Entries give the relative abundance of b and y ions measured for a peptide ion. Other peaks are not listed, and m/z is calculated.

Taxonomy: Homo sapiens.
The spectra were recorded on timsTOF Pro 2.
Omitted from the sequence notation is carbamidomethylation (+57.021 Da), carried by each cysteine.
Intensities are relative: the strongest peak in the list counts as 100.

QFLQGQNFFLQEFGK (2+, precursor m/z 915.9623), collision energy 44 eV
204.134:54 y(2)
276.134:61 b(2)
351.203:73 y(3)
389.218:71 b(3)
480.245:38 y(4)
517.277:74 b(4)
574.298:39 b(5)
608.304:96 y(5)
702.357:15 b(6)
721.388:100 y(6)
816.400:22 b(7)
868.456:50 y(7)
963.468:24 b(8)
1015.525:34 y(8)
1110.537:28 b(9)
1129.568:30 y(9)
1223.621:13 b(10)
1257.626:37 y(10)
1314.648:49 y(11)
1442.706:13 y(12)
1480.722:44 b(12)
1555.790:4 y(13)

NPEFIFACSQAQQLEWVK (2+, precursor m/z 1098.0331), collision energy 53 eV
341.146:70 b(3)
432.261:77 y(3)
488.214:100 b(4)
561.303:100 y(4)
601.298:81 b(5)
674.387:87 y(5)
748.366:40 b(6)
802.446:75 y(6)
819.404:81 b(7)
930.504:95 y(7)
979.434:44 b(8)
1001.541:60 y(8)
1216.632:58 y(10)
1376.663:32 y(11)
1447.700:61 y(12)
1594.768:32 y(13)

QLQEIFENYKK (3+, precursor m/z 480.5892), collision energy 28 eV
275.208:83 y(2)
370.208:28 b(3)
414.716:88 y(6)++
499.251:76 b(4)
535.779:49 y(8)++
552.314:61 y(4)
612.335:100 b(5)
681.357:74 y(5)
759.404:42 b(6)
828.425:67 y(6)
941.509:46 y(7)
1070.552:41 y(8)